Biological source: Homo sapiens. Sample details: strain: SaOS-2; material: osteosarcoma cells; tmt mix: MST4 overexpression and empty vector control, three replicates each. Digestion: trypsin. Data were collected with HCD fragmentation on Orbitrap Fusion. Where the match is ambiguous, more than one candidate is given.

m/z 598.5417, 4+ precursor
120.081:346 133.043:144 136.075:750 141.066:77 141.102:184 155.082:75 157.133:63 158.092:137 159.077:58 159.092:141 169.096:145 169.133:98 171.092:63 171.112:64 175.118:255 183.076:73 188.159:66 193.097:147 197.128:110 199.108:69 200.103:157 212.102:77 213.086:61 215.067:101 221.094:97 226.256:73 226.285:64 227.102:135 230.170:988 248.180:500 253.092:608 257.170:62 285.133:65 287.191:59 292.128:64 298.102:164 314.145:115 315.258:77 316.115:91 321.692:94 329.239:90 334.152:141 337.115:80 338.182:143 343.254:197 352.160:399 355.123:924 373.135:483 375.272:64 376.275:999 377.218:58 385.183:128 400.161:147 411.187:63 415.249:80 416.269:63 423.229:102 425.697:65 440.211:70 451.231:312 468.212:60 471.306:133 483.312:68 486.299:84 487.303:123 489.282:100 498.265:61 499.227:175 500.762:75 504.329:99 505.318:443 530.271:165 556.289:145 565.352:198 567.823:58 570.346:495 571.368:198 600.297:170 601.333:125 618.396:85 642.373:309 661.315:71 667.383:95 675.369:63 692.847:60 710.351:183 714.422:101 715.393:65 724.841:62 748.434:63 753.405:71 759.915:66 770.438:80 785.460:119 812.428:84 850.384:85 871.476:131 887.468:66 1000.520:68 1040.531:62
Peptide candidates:
- NAQAIEDMVGYAQETQHEK(+229.16) [99%]
Molecular formula: C98[13C]4H160N27[15N]O36S | Calculated monoisotopic mass: 2390.1375 Da | Share of listed intensity explained: 30% | Cleavages seen: 10 of 18 | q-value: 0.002 | Protein's organism: Homo sapiens | Residues whose order the peaks leave open: N1-Q3, E6-V9, G10-Q13
Annotation:
mz,ion
376.28,y1
505.32,y2
642.37,y3
321.69,y3^2+
770.44,y4
871.48,y5
1000.52,y6
500.76,y6^2+
710.35,y10^2+
314.15,b3
385.18,b4
498.27,b5
487.30,y2-H2O
753.41,y4-NH3
556.29,y7-NH3^2+
158.09,a2
292.13,int GYA
136.08,imm Y
230.17,cleaved tag